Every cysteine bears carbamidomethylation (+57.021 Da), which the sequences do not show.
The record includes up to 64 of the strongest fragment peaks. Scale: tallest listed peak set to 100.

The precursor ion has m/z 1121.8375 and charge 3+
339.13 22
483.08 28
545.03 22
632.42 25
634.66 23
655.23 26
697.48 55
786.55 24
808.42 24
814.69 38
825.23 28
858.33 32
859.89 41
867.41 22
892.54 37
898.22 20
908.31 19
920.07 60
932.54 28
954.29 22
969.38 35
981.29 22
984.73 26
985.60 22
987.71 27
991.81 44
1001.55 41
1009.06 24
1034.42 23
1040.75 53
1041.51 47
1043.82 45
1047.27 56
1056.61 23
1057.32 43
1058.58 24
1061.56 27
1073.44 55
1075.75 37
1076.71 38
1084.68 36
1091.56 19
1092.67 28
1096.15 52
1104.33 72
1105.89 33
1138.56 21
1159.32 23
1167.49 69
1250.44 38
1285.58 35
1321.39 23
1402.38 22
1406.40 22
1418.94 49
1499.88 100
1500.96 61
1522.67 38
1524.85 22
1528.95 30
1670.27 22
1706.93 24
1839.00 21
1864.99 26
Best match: LYQSAGGM[+15.9949]PGGMPGGFPGGGAPPSGGASSGPTIEEVD as its M+1 isotope (confidence 0.50) or LYQ[+0.9840]SAGGM[+15.9949]PGGMPGGFPGGGAPPSGGASSGPTIEEVD (confidence 0.05) or other (confidence 0.45)
Peaks accounted for (top candidate):
b13(2+)	632.42
b21(2+)	932.54
b22(2+)	981.29
b24(2+)	1073.44
b25-H2O(2+)	1092.67
a12	1138.56
y16	1499.88
y16 M+1	1500.96
b16	1524.85
y21	1839.00

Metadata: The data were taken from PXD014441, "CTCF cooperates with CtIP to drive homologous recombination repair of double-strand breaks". This sample is of Homo sapiens origin. Sample conditions: strain: HEK293T; material: cells; genotype: transient expression of SFB-tagged CTCF; treatment: untreated; dose: 0 Gy; extract: SFB tandem affinity pull-down (streptavidin, S-protein), in-gel trypsin digest. enzyme=trypsin. Spectra were acquired by CID fragmentation; the instrument was Orbitrap Fusion Lumos. Fragment masses are of low resolution, good to about 0.5 m/z.